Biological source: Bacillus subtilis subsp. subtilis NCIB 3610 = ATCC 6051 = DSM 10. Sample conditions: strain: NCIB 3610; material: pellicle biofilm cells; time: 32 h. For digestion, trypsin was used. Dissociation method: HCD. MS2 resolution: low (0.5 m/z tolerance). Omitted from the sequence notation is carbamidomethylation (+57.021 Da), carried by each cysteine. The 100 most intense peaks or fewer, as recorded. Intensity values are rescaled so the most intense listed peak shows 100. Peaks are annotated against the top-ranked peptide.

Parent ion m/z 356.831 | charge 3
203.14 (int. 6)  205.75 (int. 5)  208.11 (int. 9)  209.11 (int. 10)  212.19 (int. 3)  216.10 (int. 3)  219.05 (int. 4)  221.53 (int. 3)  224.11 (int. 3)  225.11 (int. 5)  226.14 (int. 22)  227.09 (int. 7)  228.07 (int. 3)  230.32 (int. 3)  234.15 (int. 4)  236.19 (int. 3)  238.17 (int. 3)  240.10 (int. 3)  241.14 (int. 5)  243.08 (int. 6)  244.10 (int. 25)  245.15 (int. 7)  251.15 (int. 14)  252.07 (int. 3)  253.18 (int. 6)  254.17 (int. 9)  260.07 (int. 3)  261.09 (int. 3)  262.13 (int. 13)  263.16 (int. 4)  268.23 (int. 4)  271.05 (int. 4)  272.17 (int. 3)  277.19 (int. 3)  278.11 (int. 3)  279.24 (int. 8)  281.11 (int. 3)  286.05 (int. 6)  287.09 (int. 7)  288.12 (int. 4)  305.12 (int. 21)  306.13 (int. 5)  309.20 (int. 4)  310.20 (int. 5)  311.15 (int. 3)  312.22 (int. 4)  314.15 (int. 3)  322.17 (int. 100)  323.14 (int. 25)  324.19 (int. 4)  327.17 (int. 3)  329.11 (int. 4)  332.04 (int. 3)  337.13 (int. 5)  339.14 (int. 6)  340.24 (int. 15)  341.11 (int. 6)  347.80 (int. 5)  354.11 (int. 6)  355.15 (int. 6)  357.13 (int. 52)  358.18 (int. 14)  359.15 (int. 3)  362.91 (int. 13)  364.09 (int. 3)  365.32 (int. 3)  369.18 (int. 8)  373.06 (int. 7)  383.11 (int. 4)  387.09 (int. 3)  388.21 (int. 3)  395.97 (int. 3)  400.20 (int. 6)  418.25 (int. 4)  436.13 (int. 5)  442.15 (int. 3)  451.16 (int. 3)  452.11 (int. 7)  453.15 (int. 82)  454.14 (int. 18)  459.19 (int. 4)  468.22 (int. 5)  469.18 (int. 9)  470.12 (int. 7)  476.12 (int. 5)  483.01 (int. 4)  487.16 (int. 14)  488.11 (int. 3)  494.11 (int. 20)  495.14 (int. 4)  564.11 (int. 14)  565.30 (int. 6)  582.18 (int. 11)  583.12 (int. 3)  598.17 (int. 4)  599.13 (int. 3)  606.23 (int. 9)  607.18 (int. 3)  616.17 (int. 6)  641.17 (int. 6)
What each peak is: 226.14 = b2-H2O; 244.10 = b2 or b4++; 305.12 = y2-NH3; 322.17 = y2; 453.15 = y3; 454.14 = y3 isotope; 469.18 = b4-H2O; 487.16 = b4; 488.11 = b4 isotope; 582.18 = y4; 583.12 = y4 isotope
Call: DKNEEMFR 98%
Elemental formula: C44H69N13O16S | Explained intensity: 36% | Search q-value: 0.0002 | Protein match: Leucine dehydrogenase (yqiT, P54531) | Location: 90-97 | Taxon: Bacillus subtilis | Order not fixed by the main ion series: D1-E4, F7-R8